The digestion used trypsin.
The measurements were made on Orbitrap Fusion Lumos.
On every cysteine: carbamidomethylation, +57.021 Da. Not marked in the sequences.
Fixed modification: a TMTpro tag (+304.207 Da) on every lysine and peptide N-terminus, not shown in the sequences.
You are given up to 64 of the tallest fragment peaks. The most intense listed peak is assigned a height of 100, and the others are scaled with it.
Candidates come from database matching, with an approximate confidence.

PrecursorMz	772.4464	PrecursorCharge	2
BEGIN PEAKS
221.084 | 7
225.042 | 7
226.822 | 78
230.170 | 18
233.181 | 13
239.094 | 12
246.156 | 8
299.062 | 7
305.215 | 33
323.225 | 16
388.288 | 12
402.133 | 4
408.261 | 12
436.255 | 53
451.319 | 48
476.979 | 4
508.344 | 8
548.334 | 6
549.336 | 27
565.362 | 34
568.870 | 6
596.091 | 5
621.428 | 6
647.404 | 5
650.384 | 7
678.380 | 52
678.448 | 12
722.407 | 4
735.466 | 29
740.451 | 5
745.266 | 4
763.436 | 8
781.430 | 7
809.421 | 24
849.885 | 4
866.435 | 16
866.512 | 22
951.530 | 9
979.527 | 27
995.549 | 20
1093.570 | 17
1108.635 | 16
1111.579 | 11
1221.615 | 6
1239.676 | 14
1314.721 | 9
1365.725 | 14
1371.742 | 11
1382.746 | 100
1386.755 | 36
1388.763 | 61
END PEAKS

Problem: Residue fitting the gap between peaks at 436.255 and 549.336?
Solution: The two peaks differ by 113.081; this matches leucine or isoleucine (L/I), residue mass 113.084.

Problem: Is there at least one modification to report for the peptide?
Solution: Nope.

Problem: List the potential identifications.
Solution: MLEMGLNK
Confidence: 0.99

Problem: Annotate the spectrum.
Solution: 305.215 [intact tag], 408.261 [a(1)], 436.255 [b(1)], 451.319 [y(1)], 548.334 [y(2)-NH3], 549.336 [b(2)], 565.362 [y(2)], 650.384 [a(3)], 678.380 [b(3)], 678.448 [y(3)], 735.466 [y(4)], 763.436 [precursor-H2O++], 781.430 [a(4)], 809.421 [b(4)], 866.435 [b(5)], 866.512 [y(5)], 951.530 [a(6)], 979.527 [b(6)], 995.549 [y(6)], 1093.570 [b(7)], 1108.635 [y(7)]

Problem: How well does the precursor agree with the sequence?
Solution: The m/z should be 772.4452 in theory, so the error is +1.5 ppm.

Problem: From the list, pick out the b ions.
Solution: b1, b2, b3, b4, b5, b6 and b7.

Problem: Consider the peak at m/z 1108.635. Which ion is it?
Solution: Peak at m/z 1108.635, assigned y(7): the last 7 residues (LEMGLNK), charge 1+.

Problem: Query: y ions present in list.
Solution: y1, y2, y3, y4, y5, y6 and y7.